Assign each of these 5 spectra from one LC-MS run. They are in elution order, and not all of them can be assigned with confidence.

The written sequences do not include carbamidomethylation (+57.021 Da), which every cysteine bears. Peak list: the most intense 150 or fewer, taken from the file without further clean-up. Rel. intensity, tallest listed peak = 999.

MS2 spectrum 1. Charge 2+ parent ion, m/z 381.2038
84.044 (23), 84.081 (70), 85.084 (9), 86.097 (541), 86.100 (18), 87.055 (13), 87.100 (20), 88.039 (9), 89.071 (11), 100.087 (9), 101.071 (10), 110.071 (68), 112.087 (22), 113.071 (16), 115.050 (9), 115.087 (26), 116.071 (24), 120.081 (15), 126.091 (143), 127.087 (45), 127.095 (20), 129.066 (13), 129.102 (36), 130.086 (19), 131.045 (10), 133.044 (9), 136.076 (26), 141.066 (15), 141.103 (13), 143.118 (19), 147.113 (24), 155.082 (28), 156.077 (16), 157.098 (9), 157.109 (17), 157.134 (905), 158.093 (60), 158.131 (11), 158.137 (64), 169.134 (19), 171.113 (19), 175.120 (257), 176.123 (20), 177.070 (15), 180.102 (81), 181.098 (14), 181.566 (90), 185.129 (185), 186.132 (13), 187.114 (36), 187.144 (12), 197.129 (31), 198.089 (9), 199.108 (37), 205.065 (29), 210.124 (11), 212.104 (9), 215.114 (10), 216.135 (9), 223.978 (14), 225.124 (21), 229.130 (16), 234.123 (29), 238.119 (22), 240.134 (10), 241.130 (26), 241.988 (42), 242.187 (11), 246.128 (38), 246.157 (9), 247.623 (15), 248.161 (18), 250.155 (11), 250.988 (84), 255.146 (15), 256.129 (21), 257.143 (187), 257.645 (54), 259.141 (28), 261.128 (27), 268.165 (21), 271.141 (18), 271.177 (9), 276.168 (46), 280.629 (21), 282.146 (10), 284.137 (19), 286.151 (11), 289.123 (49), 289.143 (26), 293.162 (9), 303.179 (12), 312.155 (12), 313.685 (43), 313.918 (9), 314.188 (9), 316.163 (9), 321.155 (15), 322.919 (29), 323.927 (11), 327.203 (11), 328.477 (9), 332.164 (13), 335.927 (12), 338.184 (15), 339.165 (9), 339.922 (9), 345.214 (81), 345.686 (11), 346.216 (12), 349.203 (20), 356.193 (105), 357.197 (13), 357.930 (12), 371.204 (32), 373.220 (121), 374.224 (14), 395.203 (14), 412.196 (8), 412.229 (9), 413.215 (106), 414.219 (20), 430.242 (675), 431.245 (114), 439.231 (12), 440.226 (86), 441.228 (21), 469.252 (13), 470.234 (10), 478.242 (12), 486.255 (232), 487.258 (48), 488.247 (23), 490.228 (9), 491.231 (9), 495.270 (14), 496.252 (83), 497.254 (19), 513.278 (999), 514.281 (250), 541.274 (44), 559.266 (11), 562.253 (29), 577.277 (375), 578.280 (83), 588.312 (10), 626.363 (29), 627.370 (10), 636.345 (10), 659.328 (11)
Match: AIM[Oxidation]GPTR (95%)
Formula: C31H56N10O10S | Error: +3.8 ppm | Explained intensity: 70% | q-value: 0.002
Fragment ions:
y5-64: 513.278
a2: 157.134
y4: 430.242
immonium L/I: 86.097
y5: 577.277
y1: 175.120
y5-64 13C: 514.281
y5-64^2+: 257.143
b2: 185.129
y3: 373.220
y4 13C: 431.245
y4-17: 413.215
y3-17: 356.193
y5 13C: 578.280
a2 13C: 158.137
y1-17: 158.093
y5-64^2+ 13C: 257.645
y2: 276.168
int. GP-28: 127.087
y6-64^2+: 313.685
int. PT: 199.108
y6-64: 626.363
int. M[Oxidation]G: 205.065
int. GP: 155.082
y2-17: 259.141
int. IM[Oxidation]: 261.128
y5^2+: 289.143
immonium R-17: 112.087
int. GPT-18: 238.119
y5-17^2+: 280.629
b3-64: 268.165
int. GPT: 256.129
y4-17 13C: 414.219
y1 13C: 176.123
precursor-64^2+: 349.203
immonium L/I 13C: 87.100
int. PT-28: 171.113
y1-18: 157.109
int. M[Oxidation]G-28: 177.070
int. PT-18: 181.098
y3 13C: 374.224
b3: 332.164
y3-17 13C: 357.197
b2 13C: 186.132
y5-18: 559.266
y6^2+: 345.686
y6-64 13C: 627.370
y6-64^2+ 13C: 314.188
y4-18: 412.229

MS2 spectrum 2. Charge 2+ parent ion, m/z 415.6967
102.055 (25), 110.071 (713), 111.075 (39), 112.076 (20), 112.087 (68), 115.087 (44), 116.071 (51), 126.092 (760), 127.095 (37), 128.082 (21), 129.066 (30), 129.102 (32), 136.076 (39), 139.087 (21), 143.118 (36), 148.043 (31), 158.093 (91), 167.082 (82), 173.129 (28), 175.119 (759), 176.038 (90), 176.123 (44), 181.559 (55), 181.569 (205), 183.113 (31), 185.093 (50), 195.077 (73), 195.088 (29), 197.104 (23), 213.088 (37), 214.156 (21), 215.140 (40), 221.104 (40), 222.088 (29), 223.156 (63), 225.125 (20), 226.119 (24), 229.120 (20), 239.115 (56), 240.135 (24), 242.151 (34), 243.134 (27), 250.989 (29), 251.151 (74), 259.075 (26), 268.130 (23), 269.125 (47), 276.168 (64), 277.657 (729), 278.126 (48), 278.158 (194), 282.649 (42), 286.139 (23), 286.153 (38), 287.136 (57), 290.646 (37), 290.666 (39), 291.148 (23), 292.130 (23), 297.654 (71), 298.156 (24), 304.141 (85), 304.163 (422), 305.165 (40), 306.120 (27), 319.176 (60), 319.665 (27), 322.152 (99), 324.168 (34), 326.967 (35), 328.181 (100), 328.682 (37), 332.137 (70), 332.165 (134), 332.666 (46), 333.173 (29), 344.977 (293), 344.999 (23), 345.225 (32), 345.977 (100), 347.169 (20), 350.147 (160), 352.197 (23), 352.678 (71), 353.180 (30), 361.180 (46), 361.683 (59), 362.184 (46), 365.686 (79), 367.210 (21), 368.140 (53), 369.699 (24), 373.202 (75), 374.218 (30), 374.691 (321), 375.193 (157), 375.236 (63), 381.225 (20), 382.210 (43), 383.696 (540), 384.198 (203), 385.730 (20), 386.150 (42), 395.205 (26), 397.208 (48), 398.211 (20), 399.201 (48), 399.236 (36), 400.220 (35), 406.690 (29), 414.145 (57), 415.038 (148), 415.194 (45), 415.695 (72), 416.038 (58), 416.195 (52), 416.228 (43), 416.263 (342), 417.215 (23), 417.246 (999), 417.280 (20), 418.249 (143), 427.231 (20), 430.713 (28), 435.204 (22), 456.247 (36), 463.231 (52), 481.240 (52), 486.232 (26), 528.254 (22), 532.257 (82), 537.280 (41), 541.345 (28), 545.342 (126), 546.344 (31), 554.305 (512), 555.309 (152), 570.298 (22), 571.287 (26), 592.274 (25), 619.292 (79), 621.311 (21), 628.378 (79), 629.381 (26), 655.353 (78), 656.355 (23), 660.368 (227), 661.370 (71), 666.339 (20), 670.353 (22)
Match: NPSPMER (35%); another sequence or form (65%)
Fragment ions:
y1: 175.119
y2: 304.163
y1-17: 158.093
y4: 532.257
y5: 619.292
b2-17: 195.077
precursor^2+: 415.695
immonium R-17: 112.087
y2-17: 287.136
precursor^2+ 13C: 416.195
y1 13C: 176.123
y2 13C: 305.165
y2-18: 286.153
precursor-18^2+: 406.690
immonium E: 102.055
y3: 435.204

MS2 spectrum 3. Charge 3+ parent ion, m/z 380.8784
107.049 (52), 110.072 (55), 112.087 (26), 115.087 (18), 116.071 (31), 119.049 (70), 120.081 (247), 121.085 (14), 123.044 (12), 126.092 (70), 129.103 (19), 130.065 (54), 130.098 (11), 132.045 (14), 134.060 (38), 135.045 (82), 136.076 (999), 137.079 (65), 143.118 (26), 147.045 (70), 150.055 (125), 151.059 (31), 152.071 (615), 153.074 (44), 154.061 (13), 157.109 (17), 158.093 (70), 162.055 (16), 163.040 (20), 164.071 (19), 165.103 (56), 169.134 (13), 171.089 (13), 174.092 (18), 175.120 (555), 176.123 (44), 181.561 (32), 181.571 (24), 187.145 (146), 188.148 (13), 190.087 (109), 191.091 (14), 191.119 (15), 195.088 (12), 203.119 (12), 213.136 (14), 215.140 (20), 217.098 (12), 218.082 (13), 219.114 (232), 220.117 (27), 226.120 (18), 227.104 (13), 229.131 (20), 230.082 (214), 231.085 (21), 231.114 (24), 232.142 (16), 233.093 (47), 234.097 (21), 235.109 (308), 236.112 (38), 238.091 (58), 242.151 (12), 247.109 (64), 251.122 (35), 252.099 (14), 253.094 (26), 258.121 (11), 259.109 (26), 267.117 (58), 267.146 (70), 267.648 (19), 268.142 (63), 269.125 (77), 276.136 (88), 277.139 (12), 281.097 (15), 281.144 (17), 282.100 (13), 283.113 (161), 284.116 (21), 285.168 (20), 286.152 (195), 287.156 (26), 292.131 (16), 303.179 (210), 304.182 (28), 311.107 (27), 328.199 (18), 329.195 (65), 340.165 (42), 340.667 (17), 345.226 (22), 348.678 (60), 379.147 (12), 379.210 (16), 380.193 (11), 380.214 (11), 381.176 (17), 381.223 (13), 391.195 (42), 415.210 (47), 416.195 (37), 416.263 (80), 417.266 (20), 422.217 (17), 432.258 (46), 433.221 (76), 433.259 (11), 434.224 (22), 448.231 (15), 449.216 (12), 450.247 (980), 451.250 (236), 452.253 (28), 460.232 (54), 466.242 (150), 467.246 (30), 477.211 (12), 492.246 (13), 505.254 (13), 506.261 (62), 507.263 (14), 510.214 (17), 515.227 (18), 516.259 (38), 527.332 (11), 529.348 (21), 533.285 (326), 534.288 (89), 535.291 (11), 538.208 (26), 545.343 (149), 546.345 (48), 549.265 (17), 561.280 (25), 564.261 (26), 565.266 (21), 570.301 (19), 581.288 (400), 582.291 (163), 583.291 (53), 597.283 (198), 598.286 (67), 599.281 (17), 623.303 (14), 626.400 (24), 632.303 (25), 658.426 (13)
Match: YVHDPLAK[Acetyl]R (65%); another sequence or form (35%)
Fragment ions:
immonium Y: 136.076
y1: 175.120
y3: 416.263
immonium K(ac)-17: 126.092
y1-17: 158.093
immonium Y 13C: 137.079
immonium H: 110.072
y1 13C: 176.123
immonium K(ac): 143.118
immonium R-17: 112.087
y5: 626.400
y2: 345.226
y4: 529.348
y3 13C: 417.266
b4: 515.227
y2-17: 328.199
y1-18: 157.109
int. VHDP: 449.216

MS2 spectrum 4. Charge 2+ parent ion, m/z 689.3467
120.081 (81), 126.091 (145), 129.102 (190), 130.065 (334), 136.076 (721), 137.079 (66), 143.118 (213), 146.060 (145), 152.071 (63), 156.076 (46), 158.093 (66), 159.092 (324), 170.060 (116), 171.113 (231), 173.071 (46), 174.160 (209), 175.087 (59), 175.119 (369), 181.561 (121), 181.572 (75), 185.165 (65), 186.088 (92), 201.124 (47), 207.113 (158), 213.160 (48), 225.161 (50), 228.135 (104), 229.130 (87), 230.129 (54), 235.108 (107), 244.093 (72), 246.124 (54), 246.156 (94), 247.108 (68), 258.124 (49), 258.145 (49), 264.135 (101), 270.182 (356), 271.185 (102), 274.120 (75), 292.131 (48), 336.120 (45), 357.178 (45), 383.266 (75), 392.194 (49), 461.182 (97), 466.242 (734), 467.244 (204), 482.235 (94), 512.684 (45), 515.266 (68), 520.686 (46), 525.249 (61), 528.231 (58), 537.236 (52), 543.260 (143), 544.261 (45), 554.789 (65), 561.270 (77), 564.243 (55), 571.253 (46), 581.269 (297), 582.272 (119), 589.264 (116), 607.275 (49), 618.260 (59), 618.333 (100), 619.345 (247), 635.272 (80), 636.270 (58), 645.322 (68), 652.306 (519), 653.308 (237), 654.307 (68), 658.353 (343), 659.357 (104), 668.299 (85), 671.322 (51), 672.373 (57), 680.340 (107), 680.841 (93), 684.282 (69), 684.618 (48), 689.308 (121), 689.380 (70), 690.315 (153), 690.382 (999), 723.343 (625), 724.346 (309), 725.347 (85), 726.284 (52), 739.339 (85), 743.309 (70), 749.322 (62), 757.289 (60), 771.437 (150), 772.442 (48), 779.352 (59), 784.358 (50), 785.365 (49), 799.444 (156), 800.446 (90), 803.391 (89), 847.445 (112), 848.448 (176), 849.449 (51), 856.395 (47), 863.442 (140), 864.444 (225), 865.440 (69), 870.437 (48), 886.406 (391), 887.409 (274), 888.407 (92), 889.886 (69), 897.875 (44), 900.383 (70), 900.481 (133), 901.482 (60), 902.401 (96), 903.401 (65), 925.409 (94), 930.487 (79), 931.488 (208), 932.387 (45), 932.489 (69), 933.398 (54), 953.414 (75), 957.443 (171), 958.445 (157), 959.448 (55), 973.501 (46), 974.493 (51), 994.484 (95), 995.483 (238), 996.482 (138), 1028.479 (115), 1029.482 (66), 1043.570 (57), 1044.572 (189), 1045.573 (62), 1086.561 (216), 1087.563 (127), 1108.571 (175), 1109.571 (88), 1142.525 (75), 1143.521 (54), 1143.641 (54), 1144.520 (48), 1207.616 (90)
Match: QYWELPK[Acetyl]SER (85%); another sequence or form (15%)
Formula: C63H92N16O19 | Error: +4.6 ppm | Explained intensity: 19% | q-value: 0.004
Fragment ions:
immonium Y: 136.076
y1: 175.119
y5: 658.353
immonium W: 159.092
y8: 1086.561
immonium K(ac): 143.118
y6: 771.437
immonium K(ac)-17: 126.091
y7: 900.481
y8 13C: 1087.563
precursor-18^2+: 680.340
y5 13C: 659.357
a2: 264.135
b3-17: 461.182
precursor-18^2+ 13C: 680.841
b2-18: 274.120
y1-17: 158.093
immonium Y 13C: 137.079
y7 13C: 901.482
b2: 292.131
y6 13C: 772.442

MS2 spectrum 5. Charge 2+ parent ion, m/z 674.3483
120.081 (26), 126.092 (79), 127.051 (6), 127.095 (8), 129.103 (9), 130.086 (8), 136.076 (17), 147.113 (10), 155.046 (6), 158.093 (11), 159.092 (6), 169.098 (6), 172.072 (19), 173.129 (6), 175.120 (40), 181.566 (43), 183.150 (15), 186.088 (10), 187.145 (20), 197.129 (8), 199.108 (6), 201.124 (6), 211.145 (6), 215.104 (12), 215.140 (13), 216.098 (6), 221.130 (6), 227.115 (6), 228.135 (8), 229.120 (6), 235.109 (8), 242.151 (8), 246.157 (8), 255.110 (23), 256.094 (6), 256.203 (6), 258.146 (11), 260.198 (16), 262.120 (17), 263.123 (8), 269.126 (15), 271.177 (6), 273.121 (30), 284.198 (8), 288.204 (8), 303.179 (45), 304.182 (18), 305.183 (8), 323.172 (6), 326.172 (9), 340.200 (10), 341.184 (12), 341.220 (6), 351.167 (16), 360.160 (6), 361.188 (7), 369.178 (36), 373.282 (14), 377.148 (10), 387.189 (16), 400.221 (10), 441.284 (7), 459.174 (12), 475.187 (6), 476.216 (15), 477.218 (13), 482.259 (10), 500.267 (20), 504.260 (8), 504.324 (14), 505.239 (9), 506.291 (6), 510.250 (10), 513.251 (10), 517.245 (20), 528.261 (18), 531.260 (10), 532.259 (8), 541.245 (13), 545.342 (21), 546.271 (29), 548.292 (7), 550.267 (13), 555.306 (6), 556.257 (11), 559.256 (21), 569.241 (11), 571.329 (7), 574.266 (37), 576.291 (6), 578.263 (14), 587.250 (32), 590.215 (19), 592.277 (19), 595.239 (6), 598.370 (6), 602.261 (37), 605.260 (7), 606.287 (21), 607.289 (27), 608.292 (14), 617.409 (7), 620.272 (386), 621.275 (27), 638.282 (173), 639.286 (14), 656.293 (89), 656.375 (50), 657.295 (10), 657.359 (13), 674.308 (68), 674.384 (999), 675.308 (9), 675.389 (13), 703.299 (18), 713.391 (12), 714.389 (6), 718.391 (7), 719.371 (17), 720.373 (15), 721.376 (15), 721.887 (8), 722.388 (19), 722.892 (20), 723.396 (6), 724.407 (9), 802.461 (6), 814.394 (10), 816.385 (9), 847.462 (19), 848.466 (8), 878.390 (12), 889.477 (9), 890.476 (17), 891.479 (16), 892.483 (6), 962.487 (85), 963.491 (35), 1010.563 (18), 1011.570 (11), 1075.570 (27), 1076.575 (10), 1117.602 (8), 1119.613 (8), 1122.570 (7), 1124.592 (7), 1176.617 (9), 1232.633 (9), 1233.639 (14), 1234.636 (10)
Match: unassigned

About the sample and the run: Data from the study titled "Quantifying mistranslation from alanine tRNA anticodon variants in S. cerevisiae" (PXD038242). Sample: Saccharomyces cerevisiae. Sample details: material: cells; medium: medium lacking leucine and uracil. The protease used was trypsin. Acquisition details: instrument Orbitrap Eclipse, fragmentation HCD.